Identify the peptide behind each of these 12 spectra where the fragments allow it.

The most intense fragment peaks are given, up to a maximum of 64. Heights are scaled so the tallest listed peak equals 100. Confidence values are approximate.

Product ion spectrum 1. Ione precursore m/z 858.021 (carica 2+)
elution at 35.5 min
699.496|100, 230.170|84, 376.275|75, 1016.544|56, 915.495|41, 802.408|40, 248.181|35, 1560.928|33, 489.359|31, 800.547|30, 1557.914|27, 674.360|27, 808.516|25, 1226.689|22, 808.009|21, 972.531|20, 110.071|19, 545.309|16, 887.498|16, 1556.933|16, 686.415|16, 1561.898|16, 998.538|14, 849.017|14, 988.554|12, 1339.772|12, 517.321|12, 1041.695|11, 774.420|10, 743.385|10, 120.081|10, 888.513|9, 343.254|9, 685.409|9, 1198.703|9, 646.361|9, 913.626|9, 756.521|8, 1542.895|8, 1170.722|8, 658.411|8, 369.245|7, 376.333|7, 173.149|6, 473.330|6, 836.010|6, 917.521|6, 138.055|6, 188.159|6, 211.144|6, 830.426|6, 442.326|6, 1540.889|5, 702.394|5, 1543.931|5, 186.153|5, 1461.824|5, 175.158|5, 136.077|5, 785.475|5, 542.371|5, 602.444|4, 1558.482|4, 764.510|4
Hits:
  [TMT6plex]-SK[Succinyl]EQLTPLIK[TMT6plex] 90%
Peak assignments:
PL internal: 211.14
cleaved tag: 230.17
y1: 376.28
y2: 489.36
a2: 517.32
b2: 545.31
y3: 602.44
a3: 646.36
b3: 674.36
y4: 699.50
a4: 774.42
y5: 800.55
b4: 802.41
precursor-H2O++: 849.02
a5: 887.50
y6: 913.63
b5: 915.50
a6: 988.55
b6-H2O: 998.54
b6: 1016.54
y7: 1041.70
y8: 1170.72
b8: 1226.69
b9: 1339.77

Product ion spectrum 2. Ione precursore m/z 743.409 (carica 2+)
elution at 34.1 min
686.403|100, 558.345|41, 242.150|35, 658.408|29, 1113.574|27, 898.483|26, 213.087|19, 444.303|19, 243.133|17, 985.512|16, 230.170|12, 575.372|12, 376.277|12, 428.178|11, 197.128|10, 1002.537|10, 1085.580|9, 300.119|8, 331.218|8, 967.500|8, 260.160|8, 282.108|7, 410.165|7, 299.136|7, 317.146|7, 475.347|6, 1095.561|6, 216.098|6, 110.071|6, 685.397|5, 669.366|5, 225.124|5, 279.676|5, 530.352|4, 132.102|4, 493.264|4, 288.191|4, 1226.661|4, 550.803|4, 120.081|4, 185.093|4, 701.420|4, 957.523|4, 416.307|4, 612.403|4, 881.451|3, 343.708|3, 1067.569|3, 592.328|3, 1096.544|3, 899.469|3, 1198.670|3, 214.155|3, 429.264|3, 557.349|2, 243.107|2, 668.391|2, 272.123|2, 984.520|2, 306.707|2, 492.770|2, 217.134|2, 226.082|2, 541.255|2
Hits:
  [TMT6plex]-TLNQPDSQLQL 99%
Peak assignments:
y1: 132.10
PD-CO internal: 185.09
PD internal: 213.09
SQ internal: 216.10
cleaved tag: 230.17
y2-H2O: 242.15
NQ internal: 243.11
y2-NH3: 243.13
y2: 260.16
PDS-H2O internal: 282.11
PDS internal: 300.12
b1: 331.22
a2: 416.31
QPDS internal: 428.18
b2: 444.30
a3: 530.35
b3: 558.35
a4: 658.41
b4-H2O: 668.39
b4: 686.40
b6-NH3: 881.45
b6: 898.48
a7: 957.52
b7-H2O: 967.50
b7: 985.51
a8: 1085.58
b8-H2O: 1095.56
b8-NH3: 1096.54
b8: 1113.57
a9: 1198.67
b9: 1226.66

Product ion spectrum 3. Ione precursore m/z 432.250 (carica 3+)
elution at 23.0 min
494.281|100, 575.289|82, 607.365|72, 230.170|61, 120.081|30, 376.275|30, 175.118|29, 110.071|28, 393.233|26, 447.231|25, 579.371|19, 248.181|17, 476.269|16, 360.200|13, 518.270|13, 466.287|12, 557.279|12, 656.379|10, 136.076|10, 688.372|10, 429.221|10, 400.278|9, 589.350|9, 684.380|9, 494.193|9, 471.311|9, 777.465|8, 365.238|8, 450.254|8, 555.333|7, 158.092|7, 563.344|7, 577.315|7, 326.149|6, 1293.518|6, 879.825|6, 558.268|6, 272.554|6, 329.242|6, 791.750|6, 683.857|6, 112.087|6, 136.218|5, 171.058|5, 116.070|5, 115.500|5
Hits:
  [TMT6plex]-YTLIGASGQR 99%
Peak assignments:
immonium R-NH3: 112.09
immonium Y: 136.08
y1-NH3: 158.09
y1: 175.12
cleaved tag: 230.17
y3: 360.20
a1: 365.24
b1: 393.23
y4-H2O: 429.22
y4: 447.23
a2: 466.29
b2-H2O: 476.27
b2: 494.28
y5: 518.27
y6-H2O: 557.28
y6-NH3: 558.27
y6: 575.29
a3: 579.37
b3-H2O: 589.35
b3: 607.37
y7: 688.37
b5: 777.47

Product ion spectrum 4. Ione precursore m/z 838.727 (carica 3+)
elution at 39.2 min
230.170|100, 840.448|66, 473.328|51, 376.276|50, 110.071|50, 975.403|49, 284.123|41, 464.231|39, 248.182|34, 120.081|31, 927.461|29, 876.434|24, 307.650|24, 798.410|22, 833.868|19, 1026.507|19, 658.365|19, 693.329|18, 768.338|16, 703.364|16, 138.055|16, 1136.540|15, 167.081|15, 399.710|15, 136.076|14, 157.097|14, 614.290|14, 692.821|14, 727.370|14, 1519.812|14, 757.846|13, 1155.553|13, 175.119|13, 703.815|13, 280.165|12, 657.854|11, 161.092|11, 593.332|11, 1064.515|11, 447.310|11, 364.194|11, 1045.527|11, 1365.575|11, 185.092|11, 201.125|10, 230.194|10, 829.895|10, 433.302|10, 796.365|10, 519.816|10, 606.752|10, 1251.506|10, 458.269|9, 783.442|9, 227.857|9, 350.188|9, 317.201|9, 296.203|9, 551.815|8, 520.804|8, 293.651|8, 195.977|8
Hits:
  [TMT6plex]-SHC[Carbamidomethyl]IAEVENDEM[Oxidation]PADLPSLAA 70%
  [TMT6plex]-SHC[Carbamidomethyl]IAEVENDEMP[Oxidation]ADLPSLAA 20%
  [TMT6plex]-SHC[Carbamidomethyl]IAEVENDEMPADLP[Oxidation]SLAA 5%
Peak assignments, assuming the first:
immonium H: 110.07
y2: 161.09
cleaved tag: 230.17
PAD internal: 284.12
b3++: 307.65
b1: 317.20
b4++: 364.19
b5++: 399.71
y5: 458.27
b6++: 464.23
b3: 614.29
b10++: 692.82
b4: 727.37
b5: 798.41
b6: 927.46
b7: 1026.51
b8: 1155.55

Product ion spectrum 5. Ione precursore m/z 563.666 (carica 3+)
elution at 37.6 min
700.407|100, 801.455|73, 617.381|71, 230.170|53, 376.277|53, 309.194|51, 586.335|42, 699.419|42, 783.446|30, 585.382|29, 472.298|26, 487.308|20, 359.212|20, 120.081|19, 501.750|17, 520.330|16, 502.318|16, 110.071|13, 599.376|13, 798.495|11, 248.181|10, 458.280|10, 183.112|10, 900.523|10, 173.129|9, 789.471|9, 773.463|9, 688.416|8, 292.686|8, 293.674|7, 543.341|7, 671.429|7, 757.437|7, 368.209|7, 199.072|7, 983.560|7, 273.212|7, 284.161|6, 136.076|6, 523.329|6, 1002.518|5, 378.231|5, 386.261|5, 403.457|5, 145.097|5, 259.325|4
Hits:
  [TMT6plex]-ELLDTVTAP[Oxidation]QK[TMT6plex] 60%
Peak assignments:
cleaved tag: 230.17
y3++: 309.19
b1: 359.21
y1: 376.28
b2: 472.30
y2-NH3: 487.31
b3: 585.38
y3: 617.38
y4: 688.42
b4: 700.41
a5: 773.46
b5-H2O: 783.45
y5: 789.47
b5: 801.46
b6: 900.52
b7-H2O: 983.56

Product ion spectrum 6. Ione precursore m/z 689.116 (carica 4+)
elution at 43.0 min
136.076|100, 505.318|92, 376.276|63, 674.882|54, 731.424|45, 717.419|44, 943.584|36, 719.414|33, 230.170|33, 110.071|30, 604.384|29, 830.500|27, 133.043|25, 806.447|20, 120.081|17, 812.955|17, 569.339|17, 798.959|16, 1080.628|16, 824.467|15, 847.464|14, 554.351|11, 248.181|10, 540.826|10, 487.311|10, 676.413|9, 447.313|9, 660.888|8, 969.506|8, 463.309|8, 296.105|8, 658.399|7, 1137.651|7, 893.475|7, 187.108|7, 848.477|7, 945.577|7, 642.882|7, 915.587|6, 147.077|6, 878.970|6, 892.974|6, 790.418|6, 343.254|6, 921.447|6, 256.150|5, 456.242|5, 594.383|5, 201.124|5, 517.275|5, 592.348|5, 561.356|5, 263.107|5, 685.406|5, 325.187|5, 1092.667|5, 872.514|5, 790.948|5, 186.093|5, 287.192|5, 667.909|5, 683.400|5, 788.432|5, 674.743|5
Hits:
  [TMT6plex]-GPGLYLIHGPNLYC[Carbamidomethyl]YSDVEK[TMT6plex] 99%
Peak assignments:
immonium H: 110.07
immonium C(cam): 133.04
immonium Y: 136.08
cleaved tag: 230.17
b1: 287.19
PNL internal: 325.19
y1: 376.28
y2-H2O: 487.31
y2: 505.32
b8++: 540.83
b4: 554.35
b9++: 569.34
y3: 604.38
b11++: 674.88
b5: 717.42
y4: 719.41
b12++: 731.42
y5-H2O: 788.43
y5: 806.45
b13++: 812.96
b6: 830.50
b14++: 892.97
b14++ 13C: 893.48
a7: 915.59
b7: 943.58
y6: 969.51
b8: 1080.63
b9: 1137.65

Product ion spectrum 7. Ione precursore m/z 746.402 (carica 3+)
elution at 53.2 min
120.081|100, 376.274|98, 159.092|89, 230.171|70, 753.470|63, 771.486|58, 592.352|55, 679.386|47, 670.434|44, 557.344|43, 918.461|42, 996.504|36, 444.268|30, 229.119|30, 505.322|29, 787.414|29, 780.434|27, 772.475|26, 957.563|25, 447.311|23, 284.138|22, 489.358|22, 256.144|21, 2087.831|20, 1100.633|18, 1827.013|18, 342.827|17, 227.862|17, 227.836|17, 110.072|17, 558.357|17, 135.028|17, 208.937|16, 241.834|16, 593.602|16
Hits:
  [TMT6plex]-VDLITWPWSETSSEK[TMT6plex] at M+1 99%
Peak assignments:
immonium W: 159.09
DL internal: 229.12
cleaved tag: 230.17
WP-CO internal: 256.14
WP internal: 284.14
y1: 376.27
b2: 444.27
y2: 505.32
b3: 557.34
y3: 592.35
b4: 670.43
y4: 679.39
b5-H2O: 753.47
b5: 771.49
y5: 780.43
b6: 957.56
y7: 996.50

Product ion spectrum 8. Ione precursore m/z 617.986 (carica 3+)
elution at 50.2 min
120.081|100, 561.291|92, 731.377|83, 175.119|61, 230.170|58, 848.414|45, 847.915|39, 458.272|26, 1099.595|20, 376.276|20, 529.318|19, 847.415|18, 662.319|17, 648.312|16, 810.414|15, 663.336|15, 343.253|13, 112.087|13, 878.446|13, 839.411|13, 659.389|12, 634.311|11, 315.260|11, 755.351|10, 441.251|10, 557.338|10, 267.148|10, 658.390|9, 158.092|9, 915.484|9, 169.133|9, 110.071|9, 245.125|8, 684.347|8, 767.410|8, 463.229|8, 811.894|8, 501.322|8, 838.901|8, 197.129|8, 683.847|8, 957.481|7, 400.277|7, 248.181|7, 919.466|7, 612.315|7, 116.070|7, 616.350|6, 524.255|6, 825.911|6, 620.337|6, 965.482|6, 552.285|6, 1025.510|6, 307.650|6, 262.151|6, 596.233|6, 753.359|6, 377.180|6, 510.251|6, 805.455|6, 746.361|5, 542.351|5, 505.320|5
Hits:
  [TMT6plex]-IGESDFFFTVPVSR and a sodium ion in place of a proton (+21.982 Da), position not fixed by the fragments 90%
Peak assignments:
immonium R-NH3: 112.09
immonium F: 120.08
y1-NH3: 158.09
y1: 175.12
cleaved tag: 230.17
y2-NH3: 245.13
y2: 262.15
a1: 315.26
b1: 343.25
b2: 400.28
y4: 458.27
a3: 501.32
b3: 529.32
y5: 557.34
precursor-NH3+++: 612.32
b4: 616.35
y6: 658.39
y11++: 662.32
b5: 753.36
y13++: 755.35
y7: 805.46
y9: 1099.60

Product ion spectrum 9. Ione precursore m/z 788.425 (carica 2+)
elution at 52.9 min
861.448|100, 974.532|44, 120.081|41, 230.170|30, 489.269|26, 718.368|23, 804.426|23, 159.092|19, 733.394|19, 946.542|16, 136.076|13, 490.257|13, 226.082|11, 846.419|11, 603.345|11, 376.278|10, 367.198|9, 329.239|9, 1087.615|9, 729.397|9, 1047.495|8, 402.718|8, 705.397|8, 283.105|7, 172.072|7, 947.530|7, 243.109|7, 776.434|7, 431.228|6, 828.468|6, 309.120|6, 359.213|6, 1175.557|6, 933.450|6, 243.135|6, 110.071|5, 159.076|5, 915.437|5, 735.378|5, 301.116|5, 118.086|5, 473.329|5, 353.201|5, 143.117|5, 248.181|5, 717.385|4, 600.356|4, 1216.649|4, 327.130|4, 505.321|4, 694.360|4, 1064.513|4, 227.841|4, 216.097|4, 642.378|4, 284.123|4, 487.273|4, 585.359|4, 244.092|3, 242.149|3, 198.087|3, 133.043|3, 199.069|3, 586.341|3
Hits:
  [TMT6plex]-VC[Carbamidomethyl]PFAGILENGAV 99%
Peak assignments:
y1: 118.09
immonium F: 120.08
immonium C(cam): 133.04
NG internal: 172.07
EN-CO internal: 216.10
EN-H2O internal: 226.08
cleaved tag: 230.17
AGI internal: 242.15
NGA internal: 243.11
LE internal: 243.14
EN internal: 244.09
ENG-H2O internal: 283.11
ENG internal: 301.12
b1: 329.24
b2: 489.27
a4: 705.40
b4: 733.39
a5: 776.43
b5: 804.43
b6: 861.45
a7: 946.54
b7: 974.53
b8: 1087.62
b9: 1216.65

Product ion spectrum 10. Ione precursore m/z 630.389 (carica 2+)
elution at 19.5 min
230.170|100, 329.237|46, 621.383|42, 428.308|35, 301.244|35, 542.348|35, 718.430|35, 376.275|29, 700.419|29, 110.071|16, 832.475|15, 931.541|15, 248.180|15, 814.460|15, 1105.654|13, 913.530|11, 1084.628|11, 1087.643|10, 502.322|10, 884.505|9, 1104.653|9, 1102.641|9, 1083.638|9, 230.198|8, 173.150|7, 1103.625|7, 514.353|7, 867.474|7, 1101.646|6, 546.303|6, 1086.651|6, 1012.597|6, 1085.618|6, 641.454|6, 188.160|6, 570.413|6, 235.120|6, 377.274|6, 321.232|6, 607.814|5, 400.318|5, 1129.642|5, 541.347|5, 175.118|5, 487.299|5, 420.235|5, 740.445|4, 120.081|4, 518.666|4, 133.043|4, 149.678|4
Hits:
  [TMT6plex]-VVNP[Oxidation]TQK[TMT6plex] 45%
Peak assignments:
cleaved tag: 230.17
a1: 301.24
b1: 329.24
y1: 376.28
b2: 428.31
a3: 514.35
b3: 542.35
precursor-H2O++: 621.38
y4-H2O: 700.42
y4: 718.43
y5-H2O: 814.46
y5: 832.48
b6-NH3: 867.47
b6: 884.51
y6-H2O: 913.53
y6: 931.54

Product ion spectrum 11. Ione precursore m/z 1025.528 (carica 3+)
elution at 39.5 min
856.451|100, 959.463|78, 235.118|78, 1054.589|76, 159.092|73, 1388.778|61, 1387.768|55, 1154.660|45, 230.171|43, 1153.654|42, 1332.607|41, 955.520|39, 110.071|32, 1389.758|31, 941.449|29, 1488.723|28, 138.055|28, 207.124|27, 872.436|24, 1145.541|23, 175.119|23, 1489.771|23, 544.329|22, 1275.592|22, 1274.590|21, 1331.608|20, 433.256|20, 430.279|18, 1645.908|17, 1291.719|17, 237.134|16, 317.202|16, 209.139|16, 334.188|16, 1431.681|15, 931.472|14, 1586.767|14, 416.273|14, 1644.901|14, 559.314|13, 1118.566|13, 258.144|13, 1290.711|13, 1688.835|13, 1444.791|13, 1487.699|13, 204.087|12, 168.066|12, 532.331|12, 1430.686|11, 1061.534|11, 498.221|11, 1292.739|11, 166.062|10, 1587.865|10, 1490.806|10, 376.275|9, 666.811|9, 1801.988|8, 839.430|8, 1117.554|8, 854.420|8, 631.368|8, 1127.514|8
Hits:
  [TMT6plex]-SVGASD[Dehydrated]GSSWEGVGVTPHVVVPAEEALAR 40%
  [TMT6plex]-SVGASDGS[Dehydrated]SWEGVGVTPHVVVPAEEALAR 40%
  [TMT6plex]-SVGAS[Dehydrated]DGSSWEGVGVTPHVVVPAEEALAR 5%
Peak assignments, assuming the first:
immonium H: 110.07
immonium W: 159.09
y1: 175.12
PH-CO internal: 207.12
HV-CO internal: 209.14
cleaved tag: 230.17
PH internal: 235.12
HV internal: 237.13
GVT internal: 258.14
b1: 317.20
PHV internal: 334.19
b2: 416.27
y4: 430.28
PHVV internal: 433.26
PAEEA internal: 498.22
b4: 544.33
y5: 559.31
b5: 631.37
y8-NH3: 839.43
b8-H2O: 854.42
y8: 856.45
b8: 872.44
a9: 931.47
b9-H2O: 941.45
y9: 955.52
b9: 959.46
y10: 1054.59
a10: 1117.55
b10: 1145.54
y11: 1153.65
y11 13C: 1154.66
b11: 1274.59
b11 13C: 1275.59
y12: 1290.71
y12 13C: 1291.72
b12: 1331.61
y13: 1387.77
y13 13C: 1388.78
b13: 1430.69
b13 13C: 1431.68
b14: 1487.70
b15: 1586.77
y15: 1587.87
y16: 1644.90
y16 13C: 1645.91

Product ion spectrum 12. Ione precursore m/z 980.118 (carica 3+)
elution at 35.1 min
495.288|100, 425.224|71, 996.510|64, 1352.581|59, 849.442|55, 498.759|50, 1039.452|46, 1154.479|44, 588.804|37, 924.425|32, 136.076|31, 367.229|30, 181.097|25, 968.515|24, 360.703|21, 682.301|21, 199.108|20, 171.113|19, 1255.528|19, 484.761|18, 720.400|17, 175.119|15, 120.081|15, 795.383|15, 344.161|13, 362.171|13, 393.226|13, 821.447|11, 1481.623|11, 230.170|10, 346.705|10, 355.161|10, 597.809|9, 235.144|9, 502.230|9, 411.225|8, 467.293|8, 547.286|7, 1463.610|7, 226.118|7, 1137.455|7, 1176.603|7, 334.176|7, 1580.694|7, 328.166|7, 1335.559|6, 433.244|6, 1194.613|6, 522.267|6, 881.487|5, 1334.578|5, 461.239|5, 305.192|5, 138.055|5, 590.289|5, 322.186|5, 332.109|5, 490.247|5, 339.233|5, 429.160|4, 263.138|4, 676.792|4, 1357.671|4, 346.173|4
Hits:
  [TMT6plex]-HQPQEFPTYVEPTN[Deamidated]DEIC[Carbamidomethyl]EAFR at M+1 85%
Peak assignments:
immonium F: 120.08
immonium Y: 136.08
PT-CO internal: 171.11
y1: 175.12
PT-H2O internal: 181.10
PT internal: 199.11
QP internal: 226.12
cleaved tag: 230.17
YV-CO internal: 235.14
YV internal: 263.14
y2: 322.19
FPT-H2O internal: 328.17
TN[Deamidated]D internal: 332.11
a1: 339.23
PTY-H2O internal: 344.16
FPT internal: 346.17
PQE internal: 355.16
b4++: 360.70
PTY internal: 362.17
b1: 367.23
y3: 393.23
b5++: 425.22
PTN[Deamidated]D internal: 429.16
PTYV internal: 461.24
a2: 467.29
b6-NH3++: 490.25
b2: 495.29
b6++: 498.76
PQEF internal: 502.23
y4: 522.27
b7++: 547.29
b8-H2O++: 588.80
b8++: 597.81
y11++: 676.79
y5: 682.30
b4: 720.40
y6: 795.38
a5: 821.45
b5: 849.44
y7: 924.43
a6: 968.52
b6: 996.51
y8: 1039.45
y9-NH3: 1137.46
y9: 1154.48
b8-H2O: 1176.60
b8: 1194.61
y10: 1255.53
y11-H2O: 1334.58
y11-NH3: 1335.56
y11: 1352.58
b9: 1357.67
y12-H2O: 1463.61
y12: 1481.62
y13: 1580.69

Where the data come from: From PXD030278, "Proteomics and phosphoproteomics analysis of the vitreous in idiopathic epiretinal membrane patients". Material from Homo sapiens was analysed. Vitreous lysed with protease and phosphatase inhibitors, acetone-precipitated, trypsin-digested, TMT-labelled, high-pH RP fractionated into 9 fractions, IMAC phosphopeptide enrichment; nanoLC-MS/MS on Orbitrap Exploris 480 with FAIMS, DDA HCD. The sample: material: vitreous humor. The proteins were cleaved with trypsin. Mass spectrometer Orbitrap Exploris 480, fragmentation HCD.